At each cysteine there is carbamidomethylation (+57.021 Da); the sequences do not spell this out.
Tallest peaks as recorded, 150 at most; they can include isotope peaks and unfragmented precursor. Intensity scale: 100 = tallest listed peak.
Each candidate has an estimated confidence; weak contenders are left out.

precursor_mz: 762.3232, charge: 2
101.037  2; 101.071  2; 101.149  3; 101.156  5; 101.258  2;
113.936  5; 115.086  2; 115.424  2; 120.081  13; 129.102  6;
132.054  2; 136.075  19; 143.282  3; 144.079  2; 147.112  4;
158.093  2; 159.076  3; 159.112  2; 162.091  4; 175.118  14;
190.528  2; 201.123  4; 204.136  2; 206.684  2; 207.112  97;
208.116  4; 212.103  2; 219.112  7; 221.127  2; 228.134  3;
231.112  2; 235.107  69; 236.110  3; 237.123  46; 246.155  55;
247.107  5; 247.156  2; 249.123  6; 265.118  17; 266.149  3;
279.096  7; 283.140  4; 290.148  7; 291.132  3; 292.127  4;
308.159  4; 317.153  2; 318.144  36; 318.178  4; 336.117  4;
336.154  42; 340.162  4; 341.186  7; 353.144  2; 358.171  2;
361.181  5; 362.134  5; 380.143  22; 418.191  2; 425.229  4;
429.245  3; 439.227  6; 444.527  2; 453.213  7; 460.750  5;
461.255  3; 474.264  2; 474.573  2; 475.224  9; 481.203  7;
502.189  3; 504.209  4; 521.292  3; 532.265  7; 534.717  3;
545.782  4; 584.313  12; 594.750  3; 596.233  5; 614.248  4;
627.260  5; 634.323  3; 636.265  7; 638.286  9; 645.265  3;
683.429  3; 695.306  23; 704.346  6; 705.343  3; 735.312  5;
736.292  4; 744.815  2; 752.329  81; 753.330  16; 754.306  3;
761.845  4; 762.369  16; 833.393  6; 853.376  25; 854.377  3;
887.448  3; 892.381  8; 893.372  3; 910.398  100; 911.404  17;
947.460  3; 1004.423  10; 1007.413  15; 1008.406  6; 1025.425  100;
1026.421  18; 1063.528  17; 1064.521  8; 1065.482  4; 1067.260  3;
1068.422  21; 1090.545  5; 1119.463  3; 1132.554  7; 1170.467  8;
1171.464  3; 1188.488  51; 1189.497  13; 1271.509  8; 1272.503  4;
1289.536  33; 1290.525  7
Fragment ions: y1+ at 175.118, y2+ at 246.155, y3+ at 361.181, y4+ at 475.224, y5+ at 638.286, y6+ at 695.306, y7+ at 752.329, y8+ at 853.376, y9+ at 910.398, y10+ at 1025.425, y11+ at 1188.488, y11++ at 594.750, y12+ at 1289.536, y12++ at 645.265, b2+ at 235.107, b3+ at 336.154, b5+ at 614.248, y1-NH3+ at 158.093, y8-H2O++ at 418.191, y9-H2O+ at 892.381, y9-NH3+ at 893.372, y10-H2O+ at 1007.413, y10-H2O++ at 504.209, y11-H2O+ at 1170.467, y12-H2O++ at 636.265, b3-H2O+ at 318.144, b4-H2O+ at 481.203, b5-H2O+ at 596.233, b7-H2O+ at 754.306, a2+ at 207.112, a3+ at 308.159, GT internal at 159.076, FT-CO internal at 221.127, FT-H2O internal at 231.112, TY-CO internal at 237.123, TY-H2O internal at 247.107, FT internal at 249.123, TY internal at 265.118, YD internal at 279.096, YDG internal at 336.117, TYD-H2O internal at 362.134, TYD internal at 380.143, imm F at 120.081, imm Y at 136.075, a2+ isotope at 208.116, b2+ isotope at 236.110, y2+ isotope at 247.156, y7+ isotope at 753.330, y8+ isotope at 854.377, y9+ isotope at 911.404, y10+ isotope at 1026.421, y11-H2O+ isotope at 1171.464, y11+ isotope at 1189.497
ID: SFTYDGTGGYNDAR - confident
Theoretical neutral mass: 1522.6325 Da | Bonds covered: 12 of 13 | Order not shown by the fragments: S1-F2

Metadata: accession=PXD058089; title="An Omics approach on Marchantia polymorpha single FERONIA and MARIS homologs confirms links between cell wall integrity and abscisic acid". The analysed material came from Marchantia polymorpha. Sample details: run type: fraction series; material: thallus with rhizoids; pooled conditions: Tak-1, Tak-2, Mpfer-1, Mpmri-1; extract: strong cation exchange fractionation; fraction: SCX fraction 6. Proteolytic enzyme: trypsin. Measured on Q Exactive Plus (HCD).